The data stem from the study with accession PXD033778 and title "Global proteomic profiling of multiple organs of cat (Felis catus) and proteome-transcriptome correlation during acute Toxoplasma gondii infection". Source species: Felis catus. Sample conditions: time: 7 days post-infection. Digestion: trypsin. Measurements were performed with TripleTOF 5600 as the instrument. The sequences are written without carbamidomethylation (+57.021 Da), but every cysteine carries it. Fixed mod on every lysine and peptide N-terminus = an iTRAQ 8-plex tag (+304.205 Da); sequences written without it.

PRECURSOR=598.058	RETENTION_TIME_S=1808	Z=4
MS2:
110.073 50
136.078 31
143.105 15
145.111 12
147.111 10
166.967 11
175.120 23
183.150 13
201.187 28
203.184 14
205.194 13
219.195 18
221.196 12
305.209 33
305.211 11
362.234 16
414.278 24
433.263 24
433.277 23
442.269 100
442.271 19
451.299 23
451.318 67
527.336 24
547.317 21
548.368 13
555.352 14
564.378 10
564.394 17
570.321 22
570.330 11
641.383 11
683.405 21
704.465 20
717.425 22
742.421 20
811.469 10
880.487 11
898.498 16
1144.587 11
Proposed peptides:
1. HIFYGMIADGTHTNPAALR (90%)
PTMs: only the fixed ones
Calculated mass: 2388.2315 Da
Matched intensity: 26%
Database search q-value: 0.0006
From protein: N-acetylglucosamine-6-phosphate deacetylase (GTPBP3, A0ABI7WKQ7)
Position in protein: 432-450
Species: Felis catus
Residues the ladder does not order: F3-H12, P15-L18
Peak assignments: imm(H) = 110.073 | imm(Y) = 136.078 | y1 = 175.120 | intact tag = 305.211 | a1 = 414.278 | b1 = 442.271 | y5 = 527.336 | b2 = 555.352 | y6 = 641.383 | y7 = 742.421